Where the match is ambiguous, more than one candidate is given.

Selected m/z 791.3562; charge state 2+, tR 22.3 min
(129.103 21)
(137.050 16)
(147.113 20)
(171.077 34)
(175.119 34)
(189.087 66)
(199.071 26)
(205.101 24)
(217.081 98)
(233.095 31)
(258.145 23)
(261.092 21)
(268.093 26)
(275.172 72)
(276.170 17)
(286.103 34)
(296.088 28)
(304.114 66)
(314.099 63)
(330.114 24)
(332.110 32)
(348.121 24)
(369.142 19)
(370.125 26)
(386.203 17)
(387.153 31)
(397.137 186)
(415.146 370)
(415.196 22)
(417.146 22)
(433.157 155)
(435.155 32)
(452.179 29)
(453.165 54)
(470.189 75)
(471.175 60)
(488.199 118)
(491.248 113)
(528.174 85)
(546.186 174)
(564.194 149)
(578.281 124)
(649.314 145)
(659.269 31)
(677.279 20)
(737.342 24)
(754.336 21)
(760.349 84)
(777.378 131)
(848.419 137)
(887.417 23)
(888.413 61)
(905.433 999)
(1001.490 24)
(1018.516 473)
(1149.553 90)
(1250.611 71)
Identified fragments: y1-H2O+ (129.103), y1+ (147.113), a2+ (189.087), b2-H2O+ (199.071), internal TM-CO (205.101), b2+ (217.081), internal TM (233.095), y2-NH3+ (258.145), y2+ (275.172), a3+ (304.114), b3-H2O+ (314.099), internal DTM-H2O (330.114), b3+ (332.110), internal DTM (348.121), y3-H2O+ (386.203), b4-H2O+ (415.146), b4+ (433.157), internal SDTM (435.155), y4+ (491.248), b5-H2O+ (546.186), b5+ (564.194), y5+ (578.281), y6+ (649.314), b6-H2O+ (659.269), b6+ (677.279), y7-NH3+ (760.349), y7+ (777.378), y8+ (848.419), y9-H2O+ (887.417), y9-NH3+ (888.413), y9+ (905.433), y10-NH3+ (1001.490), y10+ (1018.516), y11+ (1149.553), y12+ (1250.611)
Proposed sequence: ESDTMIGAQASSEQK
Confidence in the match: 99%
Formula: C62H104N18O28S; Calculated mass: 1580.6988 Da; Intensity explained: 80%; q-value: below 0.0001; Protein: Aldehyde dehydrogenase (adh, A1B4L2); Location: 337-351; Protein's organism: Paracoccus denitrificans; Observed mass: 1580.698 Da; Residues whose order the peaks leave open: E1-S2, S12-E13

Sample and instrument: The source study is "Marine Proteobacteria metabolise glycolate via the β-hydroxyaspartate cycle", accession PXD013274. Sample from Paracoccus denitrificans PD1222. Conditions of this sample: strain: PD1222; material: cells; time: mid-exponential phase; extract: SDS lysate, tryptic peptides (SP3). Proteins were cut into peptides with trypsin. Run on Q Exactive.